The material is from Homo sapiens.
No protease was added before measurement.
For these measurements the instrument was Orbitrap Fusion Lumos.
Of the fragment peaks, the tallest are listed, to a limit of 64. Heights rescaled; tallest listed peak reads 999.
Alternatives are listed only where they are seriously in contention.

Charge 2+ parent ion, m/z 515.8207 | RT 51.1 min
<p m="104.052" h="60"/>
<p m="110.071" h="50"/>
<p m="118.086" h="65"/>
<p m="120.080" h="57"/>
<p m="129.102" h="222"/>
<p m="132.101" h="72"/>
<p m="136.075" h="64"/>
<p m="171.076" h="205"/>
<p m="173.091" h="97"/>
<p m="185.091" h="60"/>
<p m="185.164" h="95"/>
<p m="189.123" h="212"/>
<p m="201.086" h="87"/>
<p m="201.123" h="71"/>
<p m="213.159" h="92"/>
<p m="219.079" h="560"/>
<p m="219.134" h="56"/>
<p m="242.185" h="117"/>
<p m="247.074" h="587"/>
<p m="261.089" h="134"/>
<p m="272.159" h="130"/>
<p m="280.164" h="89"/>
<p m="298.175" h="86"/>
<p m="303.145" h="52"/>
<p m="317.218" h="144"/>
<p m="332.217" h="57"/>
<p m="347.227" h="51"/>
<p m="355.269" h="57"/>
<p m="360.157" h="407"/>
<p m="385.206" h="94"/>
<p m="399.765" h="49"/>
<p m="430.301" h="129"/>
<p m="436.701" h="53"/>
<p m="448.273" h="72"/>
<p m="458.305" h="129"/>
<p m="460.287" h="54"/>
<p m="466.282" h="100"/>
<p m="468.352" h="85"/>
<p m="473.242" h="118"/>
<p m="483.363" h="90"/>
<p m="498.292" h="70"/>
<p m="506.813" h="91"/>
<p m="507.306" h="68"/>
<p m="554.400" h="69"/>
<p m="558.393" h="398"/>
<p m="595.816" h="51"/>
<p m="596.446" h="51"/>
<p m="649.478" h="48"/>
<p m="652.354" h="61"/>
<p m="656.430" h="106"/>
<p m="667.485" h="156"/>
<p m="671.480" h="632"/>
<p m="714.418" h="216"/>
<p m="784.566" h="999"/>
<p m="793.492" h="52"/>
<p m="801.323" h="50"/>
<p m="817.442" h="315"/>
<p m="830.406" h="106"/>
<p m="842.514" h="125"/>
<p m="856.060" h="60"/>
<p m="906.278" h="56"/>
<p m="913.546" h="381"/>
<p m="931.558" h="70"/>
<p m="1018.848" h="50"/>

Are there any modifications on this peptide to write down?
No modification to report.

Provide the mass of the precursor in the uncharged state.
In daltons, 1029.627, from (m/z − 1.00728) × 2.

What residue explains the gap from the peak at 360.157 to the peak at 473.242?
Gap 113.085: leucine or isoleucine (L/I), residue mass 113.084.

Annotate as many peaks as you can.
118.09 -> y1 +V | 189.12 -> y2 +A | 317.22 -> y3 +K | 430.30 -> y4 +I | 558.39 -> y5 +K | 671.48 -> y6 +L | 784.57 -> y7 +L | 458.31 -> y8^2 +M | 247.07 -> b2 +DM | 360.16 -> b3 +L | 473.24 -> b4 +L | 714.42 -> b6 +KI | 842.51 -> b7 +K | 913.55 -> b8 +A | 448.27 -> b8-H2O^2 | 219.08 -> a2 | 506.81 -> precursor-H2O^2 | 507.31 -> precursor-NH3^2 | 242.19 -> internal-LK | 355.27 -> internal-LLK | 468.35 -> internal-LLKI | 483.36 -> internal-LKIK | 104.05 -> immonium M

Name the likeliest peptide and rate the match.
DMLLKIKAV
Estimated confidence: 99%
Competing matches: none